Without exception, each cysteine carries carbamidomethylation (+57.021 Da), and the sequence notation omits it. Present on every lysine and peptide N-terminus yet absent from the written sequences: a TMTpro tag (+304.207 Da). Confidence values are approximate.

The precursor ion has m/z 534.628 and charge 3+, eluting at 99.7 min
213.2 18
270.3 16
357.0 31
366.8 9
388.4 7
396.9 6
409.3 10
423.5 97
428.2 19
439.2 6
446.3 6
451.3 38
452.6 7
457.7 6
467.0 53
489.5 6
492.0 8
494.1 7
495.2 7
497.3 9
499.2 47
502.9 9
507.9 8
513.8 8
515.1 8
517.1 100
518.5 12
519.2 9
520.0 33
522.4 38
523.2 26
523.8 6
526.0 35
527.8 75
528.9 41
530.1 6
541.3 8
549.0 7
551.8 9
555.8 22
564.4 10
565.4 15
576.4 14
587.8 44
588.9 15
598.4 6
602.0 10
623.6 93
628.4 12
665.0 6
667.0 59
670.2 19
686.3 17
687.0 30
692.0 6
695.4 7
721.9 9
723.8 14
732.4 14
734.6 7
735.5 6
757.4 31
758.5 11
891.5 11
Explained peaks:
| m/z | ion |
|---|---|
| 213.2 | y2 +PP |
| 270.3 | y3 +G |
| 357.0 | y4 +S |
| 428.2 | y5 +A |
| 541.3 | y6 +L |
| 670.2 | y7 +E |
| 757.4 | y8 +S |
| 732.4 | b5 |
| 467.0 | b7^2 +IS |
| 587.8 | b9^2 +EL |
| 623.6 | b10^2 +A |
| 667.0 | b11^2 +S |
| 695.4 | b12^2 +G |
| 457.7 | b7-H2O^2 |
| 522.4 | b8-H2O^2 |
| 758.5 | y8 13C |
Likeliest peptide: AELGGISELASGPP
Reliability: high, 90%
Modifications: only the fixed ones
Molecular formula: C64[13C]7H117N15[15N]2O24
Monoisotopic mass: 1600.8633 Da
Backbone bonds with an ion: 8 of 13
Precursor neutral mass: 1600.862 Da

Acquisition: Origin (species): Homo sapiens. Enzymatic digestion was performed using trypsin. Mass spectrometer Orbitrap Fusion Lumos, fragmentation CID. Fragment tolerance: 0.5 m/z.